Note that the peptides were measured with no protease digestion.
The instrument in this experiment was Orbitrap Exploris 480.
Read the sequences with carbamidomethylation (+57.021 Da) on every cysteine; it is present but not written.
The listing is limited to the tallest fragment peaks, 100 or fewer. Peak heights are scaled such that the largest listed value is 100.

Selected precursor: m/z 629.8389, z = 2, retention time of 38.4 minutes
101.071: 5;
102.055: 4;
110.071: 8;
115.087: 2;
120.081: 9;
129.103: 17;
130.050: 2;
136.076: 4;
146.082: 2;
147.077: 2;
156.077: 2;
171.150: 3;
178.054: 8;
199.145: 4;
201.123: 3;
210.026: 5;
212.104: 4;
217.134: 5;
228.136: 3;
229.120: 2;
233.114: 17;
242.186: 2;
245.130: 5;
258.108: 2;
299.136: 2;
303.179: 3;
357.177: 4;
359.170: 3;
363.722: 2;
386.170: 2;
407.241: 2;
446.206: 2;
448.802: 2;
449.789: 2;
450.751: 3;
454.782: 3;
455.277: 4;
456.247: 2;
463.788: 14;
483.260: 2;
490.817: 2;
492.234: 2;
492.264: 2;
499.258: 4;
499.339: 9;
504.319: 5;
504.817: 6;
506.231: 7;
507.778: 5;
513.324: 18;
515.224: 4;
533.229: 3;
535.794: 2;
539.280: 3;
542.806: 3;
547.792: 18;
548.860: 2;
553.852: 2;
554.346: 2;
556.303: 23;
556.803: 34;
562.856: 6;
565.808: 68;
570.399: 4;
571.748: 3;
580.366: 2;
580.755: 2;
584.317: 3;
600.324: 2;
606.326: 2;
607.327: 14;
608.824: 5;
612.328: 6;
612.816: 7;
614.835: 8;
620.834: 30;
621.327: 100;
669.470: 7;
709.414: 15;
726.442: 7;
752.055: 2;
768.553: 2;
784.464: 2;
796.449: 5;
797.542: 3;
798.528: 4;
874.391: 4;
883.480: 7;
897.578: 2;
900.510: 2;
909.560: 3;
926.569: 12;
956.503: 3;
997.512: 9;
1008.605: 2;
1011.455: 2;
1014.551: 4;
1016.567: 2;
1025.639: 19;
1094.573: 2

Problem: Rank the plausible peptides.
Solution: FPNSSPGLRRQ
Confidence in the match: secure

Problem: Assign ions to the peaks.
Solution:
147.077  y1+
303.179  y2+
726.442  y6+
363.722  y6++
407.241  y7++
900.510  y8+
450.751  y8++
1014.551  y9+
507.778  y9++
556.303  y10++
245.130  b2+
359.170  b3+
446.206  b4+
956.503  b9+
556.803  b10++
130.050  y1-NH3+
709.414  y6-NH3+
796.449  y7-NH3+
883.480  y8-NH3+
997.512  y9-NH3+
499.258  y9-NH3++
515.224  b5-H2O+
547.792  b10-H2O++
217.134  a2+
620.834  parent-H2O++
621.327  parent-NH3++
212.104  int PN
299.136  int PNS
386.170  int PNSS
580.366  int PGLRR
101.071  imm Q
120.081  imm F

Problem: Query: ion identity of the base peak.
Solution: The peak at m/z 621.327 belongs to parent-NH3++, i.e. the whole peptide after loss of ammonia.